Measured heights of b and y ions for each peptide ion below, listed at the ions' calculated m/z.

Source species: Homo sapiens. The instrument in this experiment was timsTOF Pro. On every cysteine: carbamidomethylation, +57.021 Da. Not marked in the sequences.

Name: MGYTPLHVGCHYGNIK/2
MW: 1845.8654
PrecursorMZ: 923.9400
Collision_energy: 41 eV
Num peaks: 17
260.197 33 y2
352.133 32 b3
431.261 51 y4
453.180 64 b4
550.233 15 b5
594.325 67 y5
663.317 69 b6
731.383 61 y6
800.376 100 b7
891.414 15 y7
899.444 14 b8
948.436 32 y8
1047.504 43 y9
1184.563 39 y10
1253.555 76 b11
1394.700 47 y12
1495.747 15 y13

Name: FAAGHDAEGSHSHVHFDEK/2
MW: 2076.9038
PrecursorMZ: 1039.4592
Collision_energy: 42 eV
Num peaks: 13
391.182 38 y3
484.230 100 b5
538.251 94 y4
599.257 43 b6
670.294 86 b7
675.310 43 y5
774.378 19 y6
799.337 84 b8
856.358 19 b9
911.437 16 y7
943.390 17 b10
998.469 51 y8
1403.609 16 b14

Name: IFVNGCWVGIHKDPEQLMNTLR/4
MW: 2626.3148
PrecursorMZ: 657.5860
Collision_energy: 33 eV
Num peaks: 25
252.150 100 y4(2+)
261.160 89 b2
288.203 56 y2
389.251 40 y3
474.271 44 b4
503.294 56 y4
531.293 32 b5
551.290 53 y9(2+)
634.334 64 y5
642.321 44 b11(2+)
672.851 25 y11(2+)
691.323 68 b6
741.380 41 y12(2+)
747.418 35 y6
797.922 49 y13(2+)
826.433 59 y14(2+)
875.477 52 y7
875.967 33 y15(2+)
969.007 27 y16(2+)
1077.533 32 y18(2+)
1101.572 14 y9
1134.554 99 y19(2+)
1184.089 27 y20(2+)
1216.599 85 y10
1344.694 16 y11

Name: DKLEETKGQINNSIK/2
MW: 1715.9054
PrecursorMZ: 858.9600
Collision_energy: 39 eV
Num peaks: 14
260.197 100 y2
357.213 68 b3
461.272 15 y4
486.256 57 b4
575.315 56 y5
615.298 82 b5
688.399 15 y6
716.346 32 b6
844.441 39 b7
873.479 39 y8
1001.574 90 y9
1102.621 42 y10
1142.605 14 b10
1231.664 64 y11

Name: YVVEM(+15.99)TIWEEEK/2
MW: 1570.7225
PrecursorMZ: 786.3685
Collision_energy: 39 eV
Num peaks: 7
263.139 49 b2
276.155 51 y2
362.207 100 b3
491.250 23 b4
1081.487 68 y8
1210.530 28 y9
1309.598 29 y10

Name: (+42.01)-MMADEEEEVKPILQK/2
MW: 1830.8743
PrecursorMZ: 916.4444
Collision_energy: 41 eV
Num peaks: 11
275.171 39 y2
491.163 44 b4
598.392 100 y5
620.205 77 b5
726.487 21 y6
749.248 96 b6
825.556 40 y7
878.291 21 b7
1007.333 49 b8
1083.641 63 y9
1331.549 19 b11

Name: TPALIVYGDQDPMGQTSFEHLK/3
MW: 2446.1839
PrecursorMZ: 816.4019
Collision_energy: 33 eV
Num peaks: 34
199.108 53 b2
260.197 39 y2
270.145 45 b3
383.229 23 b4
397.256 36 y3
431.227 23 y7(2+)
495.256 47 y8(2+)
496.313 58 b5
523.767 32 y9(2+)
526.298 8 y4
595.381 29 b6
637.814 100 y11(2+)
673.367 14 y5
695.327 29 y12(2+)
758.445 33 b7
759.356 64 y13(2+)
760.399 38 y6
815.466 37 b8
845.380 33 y15(2+)
861.446 42 y7
926.912 46 y16(2+)
930.493 7 b9
976.446 24 y17(2+)
989.505 40 y8
1032.988 15 y18(2+)
1046.526 31 y9
1058.552 7 b10
1089.530 8 y19(2+)
1094.504 30 b20(2+)
1125.049 30 y20(2+)
1173.575 16 y21(2+)
1173.579 14 b11
1177.567 23 y10
1274.620 20 y11